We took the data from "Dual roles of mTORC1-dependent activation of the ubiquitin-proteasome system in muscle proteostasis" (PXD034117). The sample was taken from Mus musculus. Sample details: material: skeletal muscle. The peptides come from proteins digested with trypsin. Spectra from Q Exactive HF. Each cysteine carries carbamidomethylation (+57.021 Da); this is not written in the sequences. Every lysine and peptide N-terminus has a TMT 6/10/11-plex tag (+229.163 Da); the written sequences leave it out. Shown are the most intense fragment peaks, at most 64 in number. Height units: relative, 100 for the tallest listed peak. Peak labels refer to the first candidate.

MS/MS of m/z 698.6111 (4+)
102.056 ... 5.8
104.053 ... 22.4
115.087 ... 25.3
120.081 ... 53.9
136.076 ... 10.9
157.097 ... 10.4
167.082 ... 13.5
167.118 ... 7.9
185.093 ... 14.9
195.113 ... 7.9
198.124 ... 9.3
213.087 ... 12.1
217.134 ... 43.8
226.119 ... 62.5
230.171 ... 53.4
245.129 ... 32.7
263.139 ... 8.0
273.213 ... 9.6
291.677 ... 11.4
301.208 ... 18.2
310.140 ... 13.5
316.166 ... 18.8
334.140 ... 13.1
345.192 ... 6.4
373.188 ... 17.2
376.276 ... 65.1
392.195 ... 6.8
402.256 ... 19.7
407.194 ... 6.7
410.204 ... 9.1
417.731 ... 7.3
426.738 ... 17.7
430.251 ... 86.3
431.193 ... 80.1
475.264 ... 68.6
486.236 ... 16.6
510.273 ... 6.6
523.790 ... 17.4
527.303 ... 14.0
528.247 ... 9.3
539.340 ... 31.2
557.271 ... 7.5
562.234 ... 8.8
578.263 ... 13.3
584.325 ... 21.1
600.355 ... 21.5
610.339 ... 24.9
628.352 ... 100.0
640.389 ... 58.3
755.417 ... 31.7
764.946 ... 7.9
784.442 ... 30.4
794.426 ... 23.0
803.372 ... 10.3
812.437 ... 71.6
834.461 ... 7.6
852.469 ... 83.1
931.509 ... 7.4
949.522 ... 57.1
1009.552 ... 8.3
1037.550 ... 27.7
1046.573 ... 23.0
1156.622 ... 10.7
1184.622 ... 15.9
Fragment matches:
y1 +K	376.276
y2 +Y	539.340
y3 +T	640.389
y4 +D	755.417
y5 +P	852.469
y5++	426.738
y6 +P	949.522
y6++	475.264
y7 +P	1046.573
y7++	523.790
b1 +A	301.208
b2 +E	430.251
b3 +P	527.303
b4 +T	628.352
b6 +PS	812.437
b8 +PQ	1037.550
b9 +F	1184.622
y5-H2O	834.461
y5-H2O++	417.731
y6-H2O	931.509
b4-H2O	610.339
b6-H2O	794.426
a1	273.213
a2	402.256
a4	600.355
a6	784.442
a8	1009.552
a9	1156.622
int(PS-CO)	157.097
int(PS-H2O)	167.082
int(PP-CO)	167.118
int(PS)	185.093
int(PP)	195.113
int(PQ-CO)	198.124
int(PD)	213.087
int(FP-CO)	217.134
int(PQ)	226.119
int(FP)	245.129
int(PPD)	310.140
int(PFA)	316.166
int(FAD)	334.140
int(PQF)	373.188
int(FPF)	392.195
int(PPPD)	407.194
int(PSPQ)	410.204
int(PFAD)	431.193
int(PSPQF)	557.271
int(PFADM)	562.234
imm(E)	102.056
imm(M)	104.053
imm(F)	120.081
imm(Y)	136.076
whole tag	230.171
Candidate peptides:
1. AEPTPSPQFPFADMPPPDTYK (prob. 99%)
Modified residues: only the fixed ones
Calculated mass: 2790.3980 Da
Precursor error: +6.2 ppm
Intensity explained: 92%
Cleavages seen: 14 of 20
Protein: Titin (Ttn, A2ASS6)
Species: Mus musculus
Residues whose order the peaks leave open: P5-S6, P7-Q8, P10-M14